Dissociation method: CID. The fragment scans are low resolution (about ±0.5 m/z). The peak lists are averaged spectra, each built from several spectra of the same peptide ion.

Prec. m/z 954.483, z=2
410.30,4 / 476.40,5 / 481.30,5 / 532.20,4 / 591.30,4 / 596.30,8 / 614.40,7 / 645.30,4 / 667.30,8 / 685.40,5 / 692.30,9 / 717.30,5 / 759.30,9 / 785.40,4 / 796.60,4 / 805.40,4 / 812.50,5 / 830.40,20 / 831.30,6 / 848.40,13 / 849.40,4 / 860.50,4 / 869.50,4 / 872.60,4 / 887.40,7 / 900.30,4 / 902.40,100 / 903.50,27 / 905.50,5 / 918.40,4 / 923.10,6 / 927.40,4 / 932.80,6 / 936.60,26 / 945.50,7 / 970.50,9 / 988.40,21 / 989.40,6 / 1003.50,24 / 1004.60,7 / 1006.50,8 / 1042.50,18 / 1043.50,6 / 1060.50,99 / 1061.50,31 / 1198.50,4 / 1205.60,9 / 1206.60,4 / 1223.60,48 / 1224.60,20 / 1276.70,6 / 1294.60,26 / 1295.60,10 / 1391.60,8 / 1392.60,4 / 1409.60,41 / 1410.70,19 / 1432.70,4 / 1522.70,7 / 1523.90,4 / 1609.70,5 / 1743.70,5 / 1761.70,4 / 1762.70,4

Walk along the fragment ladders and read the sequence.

Since the precursor at m/z 954.483 has charge 2+, its neutral mass is 1906.951 Da.

The y series goes from the C-terminus, and its starting value is water plus a proton (19.018):
y? 591.30: +572.28 = a stretch of undetermined residues
y? 692.30: +101.00 = T
y? 805.40: +113.10 = L/I
y? 902.40: +97.00 = P
y? 1003.50: +101.10 = T
y? 1060.50: +57.00 = G
y? 1223.60: +163.10 = Y
y? 1294.60: +71.00 = A
y? 1409.60: +115.00 = D
y? 1522.70: +113.10 = L/I
y? 1609.70: +87.00 = S
Delta (MH+ - last y): 298.26 = a stretch of undetermined residues

The b ladder begins at 1.007 (a proton) and is read from the N-terminus:
b? 614.40: +613.39 = a stretch of undetermined residues
b? 685.40: +71.00 = A
b? 848.40: +163.00 = Y
b? 905.50: +57.10 = G
b? 1006.50: +101.00 = T
b? 1432.70: +426.20 = a stretch of undetermined residues
b? 1761.70: +329.00 = a stretch of undetermined residues
Mass difference, last b ion to MH+ minus H2O: 128.25 = K/Q

Given the precursor mass, the b ion at 1432.70 and the y ion at 591.30 break bonds that are 115.03 apart: D

What the steps support is (298.26 Da)SLDAYGTPLTD(329.00 Da)(K/Q); they leave the rest open. L is written for L/I.

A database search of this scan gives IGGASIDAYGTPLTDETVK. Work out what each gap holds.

IGGA accounts for the 298.26 gap (calc. 298.164).
ETV accounts for the 329.00 gap (calc. 329.159).
The peptide's calculated mass is 1906.952 Da.

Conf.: 0.99
Fragment assignments: y5 591.30, y6 692.30, y7 805.40, y8 902.40, y9 1003.50, y10 1060.50, y11 1223.60, y12 1294.60, y13 1409.60, y14 1522.70, y15 1609.70, y17++ 869.50, b7 614.40, b8 685.40, b9 848.40, b10 905.50, b11 1006.50, b15 1432.70, b18 1761.70, y10-H2O 1042.50, y11-H2O 1205.60, y12-H2O 1276.70, y13-H2O 1391.60, b6-H2O 481.30, b7-H2O 596.30, b8-H2O 667.30, b9-H2O 830.40, b10-H2O 887.40, b11-H2O 988.40, b13-H2O 1198.50, parent-H2O++ 945.50, b9-H2O M+1 831.30, b9 M+1 849.40, y8 M+1 903.50, b11-H2O M+1 989.40, y9 M+1 1004.60, y10 M+1 1061.50, y11 M+1 1224.60, y12 M+1 1295.60, y13 M+1 1410.70, b18 M+1 1762.70